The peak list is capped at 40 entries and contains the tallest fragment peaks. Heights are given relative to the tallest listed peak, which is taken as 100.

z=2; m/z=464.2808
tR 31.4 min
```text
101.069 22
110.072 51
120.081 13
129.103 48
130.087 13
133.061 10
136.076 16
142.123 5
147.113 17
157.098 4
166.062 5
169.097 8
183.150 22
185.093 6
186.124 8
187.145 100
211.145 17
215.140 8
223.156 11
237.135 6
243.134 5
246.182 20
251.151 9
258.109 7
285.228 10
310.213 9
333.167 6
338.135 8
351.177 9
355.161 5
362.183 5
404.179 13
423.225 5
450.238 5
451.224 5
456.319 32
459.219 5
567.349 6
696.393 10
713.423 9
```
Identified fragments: y1-H2O at 129.103, y1-NH3 at 130.087, y1 at 147.113, a2 at 187.145, b2 at 215.140, y2 at 246.182, int. PIV at 310.213, int. QEP at 355.161, y4 at 456.319, y5-H2O at 567.349, y6-NH3 at 696.393, y6 at 713.423
Best candidate: TLQEPIVK - 99%
Mods: none; Calculated mass: 926.5437 Da; Error: +3.6 ppm; Backbone bonds with an ion: 4 of 7; Order not shown by the fragments: T1-L2, Q3-E4, P5-I6

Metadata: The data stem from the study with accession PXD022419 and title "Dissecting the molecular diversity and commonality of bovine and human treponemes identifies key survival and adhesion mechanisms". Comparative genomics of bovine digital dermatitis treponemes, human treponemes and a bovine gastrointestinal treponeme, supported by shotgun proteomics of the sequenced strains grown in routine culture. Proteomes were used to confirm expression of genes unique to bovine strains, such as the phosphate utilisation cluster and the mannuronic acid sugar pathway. Recorded for this sample: material: cell pellet. Digest: trypsin. Spectrometer: Q Exactive.